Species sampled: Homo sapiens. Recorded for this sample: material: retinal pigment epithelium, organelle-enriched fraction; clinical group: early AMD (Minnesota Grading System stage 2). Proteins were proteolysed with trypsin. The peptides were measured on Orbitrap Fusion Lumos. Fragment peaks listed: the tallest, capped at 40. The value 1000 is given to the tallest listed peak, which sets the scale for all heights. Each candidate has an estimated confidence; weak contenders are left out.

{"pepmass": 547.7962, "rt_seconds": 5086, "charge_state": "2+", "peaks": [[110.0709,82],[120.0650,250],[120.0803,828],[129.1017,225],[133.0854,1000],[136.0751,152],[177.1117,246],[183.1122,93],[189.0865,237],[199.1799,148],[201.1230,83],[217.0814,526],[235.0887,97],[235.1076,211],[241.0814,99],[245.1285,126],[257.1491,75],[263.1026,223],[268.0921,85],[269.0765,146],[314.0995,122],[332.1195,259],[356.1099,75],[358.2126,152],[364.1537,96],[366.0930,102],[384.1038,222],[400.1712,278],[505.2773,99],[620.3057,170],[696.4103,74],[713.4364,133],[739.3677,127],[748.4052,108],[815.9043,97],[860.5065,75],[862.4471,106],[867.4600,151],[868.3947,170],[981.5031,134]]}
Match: LNKPFLFDT
Reliability: 0.99
Other candidates: none
Formula: C53H79N11O14; Error: -2.7 ppm; Bonds covered: 6 of 8; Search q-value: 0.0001; Precursor neutral mass: 1093.578 Da; Peptide ends: one end was not made by the enzyme
Peak labels: imm F = 120.08; y_2-H2O = 217.08; y_1 = 120.07; int(PFLFD) = 620.31; int(PFL) = 358.21; y_7 = 867.46; y_8 = 981.50; b_6 = 713.44; y_6 = 739.37; int(PFLF) = 505.28; y_2 = 235.09; y_3-H2O = 364.15; b_7 = 860.51; b_6-NH3 = 696.41